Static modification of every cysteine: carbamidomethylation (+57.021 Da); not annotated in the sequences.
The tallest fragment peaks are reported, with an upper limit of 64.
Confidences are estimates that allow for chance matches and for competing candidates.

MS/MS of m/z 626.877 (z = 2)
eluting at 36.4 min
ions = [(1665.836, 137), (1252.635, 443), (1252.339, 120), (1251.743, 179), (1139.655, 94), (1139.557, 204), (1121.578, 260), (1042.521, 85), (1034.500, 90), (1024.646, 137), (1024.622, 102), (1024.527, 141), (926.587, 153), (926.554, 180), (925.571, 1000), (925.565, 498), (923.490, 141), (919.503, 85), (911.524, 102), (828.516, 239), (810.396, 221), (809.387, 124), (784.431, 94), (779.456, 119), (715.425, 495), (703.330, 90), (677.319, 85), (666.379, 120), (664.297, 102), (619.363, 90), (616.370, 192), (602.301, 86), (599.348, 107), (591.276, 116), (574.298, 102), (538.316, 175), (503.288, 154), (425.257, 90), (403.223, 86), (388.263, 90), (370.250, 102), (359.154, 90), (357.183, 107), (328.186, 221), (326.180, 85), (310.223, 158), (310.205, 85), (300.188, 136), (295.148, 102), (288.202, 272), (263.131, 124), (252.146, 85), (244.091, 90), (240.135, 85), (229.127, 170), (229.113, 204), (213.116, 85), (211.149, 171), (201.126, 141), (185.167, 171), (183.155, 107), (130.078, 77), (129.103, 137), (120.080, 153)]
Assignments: 129.103 -> y1-18; 201.126 -> a2; 300.188 -> a3; 328.186 -> b3; 503.288 -> y4; 538.316 -> b5; 599.348 -> y5-17; 616.370 -> y5; 666.379 -> internal-PLVLDQ; 715.425 -> y6; 828.516 -> y7; 925.571 -> y8; 1024.646 -> y9; 1139.655 -> y10
Leading candidate: IDVPLVLDQLK 0.99
Chemical formula: C58H101N13O17; Bond coverage: 7 of 10; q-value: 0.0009; Order not fixed by the main ion series: D8-K11

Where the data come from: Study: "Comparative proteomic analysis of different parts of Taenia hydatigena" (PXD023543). organism=Taenia hydatigena. Proteolysis was carried out with trypsin. Acquisition was done on TripleTOF 5600.